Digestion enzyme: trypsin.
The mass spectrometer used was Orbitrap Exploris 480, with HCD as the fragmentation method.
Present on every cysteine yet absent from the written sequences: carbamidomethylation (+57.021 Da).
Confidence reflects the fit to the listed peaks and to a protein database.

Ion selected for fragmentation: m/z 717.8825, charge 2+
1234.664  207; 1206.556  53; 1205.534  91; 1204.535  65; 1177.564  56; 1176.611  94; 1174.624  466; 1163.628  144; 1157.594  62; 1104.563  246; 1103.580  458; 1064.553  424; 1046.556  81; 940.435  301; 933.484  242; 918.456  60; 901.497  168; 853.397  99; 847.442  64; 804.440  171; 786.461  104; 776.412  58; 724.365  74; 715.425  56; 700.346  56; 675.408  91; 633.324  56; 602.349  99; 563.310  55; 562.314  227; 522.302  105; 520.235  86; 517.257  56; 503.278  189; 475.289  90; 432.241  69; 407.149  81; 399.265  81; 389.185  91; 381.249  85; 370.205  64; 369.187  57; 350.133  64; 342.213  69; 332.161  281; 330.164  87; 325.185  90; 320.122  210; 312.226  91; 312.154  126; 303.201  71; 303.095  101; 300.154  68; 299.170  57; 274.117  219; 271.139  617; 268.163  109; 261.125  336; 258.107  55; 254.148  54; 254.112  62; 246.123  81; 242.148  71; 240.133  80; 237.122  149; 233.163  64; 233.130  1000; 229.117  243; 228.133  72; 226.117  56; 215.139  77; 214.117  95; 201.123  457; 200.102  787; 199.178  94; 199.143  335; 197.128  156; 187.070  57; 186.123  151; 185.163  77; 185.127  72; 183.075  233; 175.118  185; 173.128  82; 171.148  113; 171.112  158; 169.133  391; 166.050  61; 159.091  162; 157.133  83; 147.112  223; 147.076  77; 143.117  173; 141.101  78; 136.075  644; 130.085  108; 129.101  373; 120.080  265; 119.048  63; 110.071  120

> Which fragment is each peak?
147.112  y1
475.289  y5
562.314  y6
675.408  y7
804.440  y8
933.484  y9
1046.556  y10
1103.580  y11
1174.624  y12
261.125  b2
332.161  b3
389.185  b4
129.101  y1-H2O
130.085  y1-NH3
1157.594  y12-NH3
197.128  b2-CH4SO
268.163  b3-CH4SO
325.185  b4-CH4SO
233.130  a2
242.148  int(IAG)
300.154  int(GLE)
312.154  int(EIS-H2O)
330.164  int(EIS)

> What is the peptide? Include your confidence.
M(ox)IAGLEEISGGTLK
Certainty: secure
Probably co-isolated: AQAVYDALVAEGVK [z=2] - b2 200.102, b3 271.139, y3 303.201, b4 370.205, y4 432.241, y5 503.278, y6 602.349, y7 715.425, y9 901.497, y10 1064.553, y11 1163.628, y12 1234.664